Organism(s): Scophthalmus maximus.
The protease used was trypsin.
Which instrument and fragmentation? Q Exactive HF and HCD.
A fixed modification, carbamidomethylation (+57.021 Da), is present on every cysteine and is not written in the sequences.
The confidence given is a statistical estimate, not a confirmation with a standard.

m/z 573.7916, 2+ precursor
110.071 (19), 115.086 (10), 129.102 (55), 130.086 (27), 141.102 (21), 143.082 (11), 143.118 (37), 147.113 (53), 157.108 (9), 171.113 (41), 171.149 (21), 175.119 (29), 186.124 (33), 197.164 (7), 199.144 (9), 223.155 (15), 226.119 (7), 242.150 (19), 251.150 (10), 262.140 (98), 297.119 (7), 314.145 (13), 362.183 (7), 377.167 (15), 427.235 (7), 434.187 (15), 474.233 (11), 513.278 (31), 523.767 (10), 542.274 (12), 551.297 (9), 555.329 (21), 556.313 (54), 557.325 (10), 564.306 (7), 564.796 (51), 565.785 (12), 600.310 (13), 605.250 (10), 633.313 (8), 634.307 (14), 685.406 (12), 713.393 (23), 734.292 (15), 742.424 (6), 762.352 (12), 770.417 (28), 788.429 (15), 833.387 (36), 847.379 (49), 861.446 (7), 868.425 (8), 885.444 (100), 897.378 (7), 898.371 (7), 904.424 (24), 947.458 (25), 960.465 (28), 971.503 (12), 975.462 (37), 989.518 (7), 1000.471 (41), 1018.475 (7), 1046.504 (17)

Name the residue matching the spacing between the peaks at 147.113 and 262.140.
That is a gap of 115.027, so it matches aspartate (D) (residue mass 115.027).

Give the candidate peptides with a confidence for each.
RQLDSLGN[Deamidated]DK
Chance of being right: 99%
Lower-ranked matches: nothing close

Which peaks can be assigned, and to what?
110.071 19 none
115.086 10 none
129.102 55 y1-H2O
130.086 27 y1-NH3
141.102 21 none
143.082 11 none
143.118 37 none
147.113 53 y1
157.108 9 none
171.113 41 none
171.149 21 none
175.119 29 none
186.124 33 none
197.164 7 none
199.144 9 none
223.155 15 none
226.119 7 none
242.150 19 none
251.150 10 none
262.140 98 y2
297.119 7 none
314.145 13 none
362.183 7 none
377.167 15 y3
427.235 7 none
434.187 15 y4
474.233 11 none
513.278 31 b4
523.767 10 none
542.274 12 none
551.297 9 none
555.329 21 none
556.313 54 none
557.325 10 none
564.306 7 none
564.796 51 none
565.785 12 none
600.310 13 b5
605.250 10 none
633.313 8 none
634.307 14 y6
685.406 12 none
713.393 23 b6
734.292 15 none
742.424 6 a7
762.352 12 none
770.417 28 b7
788.429 15 none
833.387 36 none
847.379 49 none
861.446 7 none
868.425 8 none
885.444 100 b8
897.378 7 none
898.371 7 none
904.424 24 none
947.458 25 none
960.465 28 none
971.503 12 none
975.462 37 none
989.518 7 none
1000.471 41 b9
1018.475 7 none
1046.504 17 none

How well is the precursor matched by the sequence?
Taking 573.7911 as the calculated m/z, the error equals +0.9 ppm.

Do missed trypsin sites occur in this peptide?
Uncut after R1; total 1.